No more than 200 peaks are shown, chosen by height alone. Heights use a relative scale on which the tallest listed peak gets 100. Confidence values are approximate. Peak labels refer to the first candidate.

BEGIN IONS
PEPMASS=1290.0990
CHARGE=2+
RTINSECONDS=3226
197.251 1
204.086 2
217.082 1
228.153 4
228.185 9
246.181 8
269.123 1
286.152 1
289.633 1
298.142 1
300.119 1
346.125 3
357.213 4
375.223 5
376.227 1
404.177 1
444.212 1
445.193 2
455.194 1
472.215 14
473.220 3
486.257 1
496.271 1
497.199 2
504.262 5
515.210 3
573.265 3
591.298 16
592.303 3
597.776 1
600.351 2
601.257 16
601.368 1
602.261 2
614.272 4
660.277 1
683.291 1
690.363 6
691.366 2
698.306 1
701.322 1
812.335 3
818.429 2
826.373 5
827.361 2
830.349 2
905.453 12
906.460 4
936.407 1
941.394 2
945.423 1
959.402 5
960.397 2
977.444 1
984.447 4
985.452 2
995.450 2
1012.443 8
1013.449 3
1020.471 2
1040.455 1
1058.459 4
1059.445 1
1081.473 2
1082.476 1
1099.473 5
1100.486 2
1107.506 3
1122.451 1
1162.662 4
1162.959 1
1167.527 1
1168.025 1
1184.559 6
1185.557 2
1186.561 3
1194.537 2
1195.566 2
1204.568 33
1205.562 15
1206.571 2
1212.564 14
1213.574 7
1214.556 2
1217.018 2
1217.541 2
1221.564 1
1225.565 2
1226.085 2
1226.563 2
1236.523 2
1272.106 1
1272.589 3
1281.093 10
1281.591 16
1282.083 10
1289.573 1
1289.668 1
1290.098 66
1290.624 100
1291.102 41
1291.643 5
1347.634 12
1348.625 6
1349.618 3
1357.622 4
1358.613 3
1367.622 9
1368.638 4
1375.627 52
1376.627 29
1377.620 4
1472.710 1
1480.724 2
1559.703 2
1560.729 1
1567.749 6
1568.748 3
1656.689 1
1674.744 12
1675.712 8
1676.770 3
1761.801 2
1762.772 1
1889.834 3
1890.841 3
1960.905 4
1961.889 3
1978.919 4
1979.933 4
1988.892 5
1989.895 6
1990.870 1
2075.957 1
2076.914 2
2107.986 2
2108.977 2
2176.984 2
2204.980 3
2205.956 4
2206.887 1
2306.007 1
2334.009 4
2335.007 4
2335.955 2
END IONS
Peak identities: 246.181: y(2) +VK | 375.223: y(3) +E | 504.262: y(4) +E | 591.298: y(5) +S | 690.363: y(6) +V | 818.429: y(7) +Q | 905.453: y(8) +S | 1020.471: y(9) +D | 1107.506: y(10) +S | 1204.568: y(11) +P | 1367.622: y(12) +Y | 1480.724: y(13) +L | 1567.749: y(14) +S | 1978.919: y(17) +PQW | 2107.986: y(18) +E | 1225.565: y(21)^2+ +RAD | 286.152: b(2) +ER | 472.215: b(4) +AD | 601.257: b(5) +E | 698.306: b(6) +P | 826.373: b(7) +Q | 1012.443: b(8) +W | 1099.473: b(9) +S | 1212.564: b(10) +L | 1375.627: b(11) +Y | 1472.710: b(12) +P | 1559.703: b(13) +S | 1674.744: b(14) +D | 1761.801: b(15) +S | 1889.834: b(16) +Q | 945.423: b(16)^2+ | 1988.892: b(17) +V | 2075.957: b(18) +S | 2204.980: b(19) +E | 2334.009: b(20) +E | 1167.527: b(20)^2+ | 357.213: y(3)-H2O | 486.257: y(4)-H2O | 1186.561: y(11)-H2O | 1960.905: y(17)-H2O | 2205.956: y(19)-NH3 | 269.123: b(2)-NH3 | 455.194: b(4)-NH3 | 1081.473: b(9)-H2O | 1194.537: b(10)-H2O | 1357.622: b(11)-H2O | 936.407: b(16)-H2O^2+ | 573.265: a(5) | 984.447: a(8) | 1347.634: a(11) | 2176.984: a(19) | 2306.007: a(20) | 1281.093: parent-H2O^2+ | 1290.098: parent^2+ | 217.082: SE internal | 300.119: PSD internal | 346.125: SEE internal | 444.212: QVSE internal | 445.193: VSEE internal | 515.210: PSDSQ internal | 376.227: y(3) isotope | 473.220: b(4) isotope | 592.303: y(5) isotope | 602.261: b(5) isotope | 691.366: y(6) isotope | 906.460: y(8) isotope | 985.452: a(8) isotope | 1013.449: b(8) isotope | 1082.476: b(9)-H2O isotope | 1168.025: b(20)^2+ isotope | 1205.562: y(11) isotope | 1206.571: y(11) 2nd isotope | 1213.574: b(10) isotope | 1281.591: parent-H2O^2+ isotope | 1282.083: parent-H2O^2+ 2nd isotope | 1358.613: b(11)-H2O isotope | 1368.638: y(12) isotope | 1376.627: b(11) isotope | 1377.620: b(11) 2nd isotope | 1568.748: y(14) isotope | 1890.841: b(16) isotope | 1979.933: y(17) isotope | 1989.895: b(17) isotope | 2108.977: y(18) isotope | 2335.007: b(20) isotope
First choice: ERADEPQWSLYPSDSQVSEEVK (prob. 0.99)
Modified residues: none
Chemical formula: C111H167N29O42
Calculated monoisotopic mass: 2578.1823 Da
Precursor error: +0.4 ppm
Bond coverage: 19 of 21
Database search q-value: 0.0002
Measured neutral mass: 2578.183 Da
Stretches of unproven order: A3-D4, V21-K22

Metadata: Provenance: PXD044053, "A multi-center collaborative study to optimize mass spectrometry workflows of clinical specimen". Organism of origin: Homo sapiens. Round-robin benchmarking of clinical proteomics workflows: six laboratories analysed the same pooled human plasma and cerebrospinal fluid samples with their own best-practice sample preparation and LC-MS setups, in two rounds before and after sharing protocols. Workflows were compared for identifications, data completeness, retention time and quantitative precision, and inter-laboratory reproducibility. Proteins were proteolysed with trypsin. MS/MS fragmentation: HCD.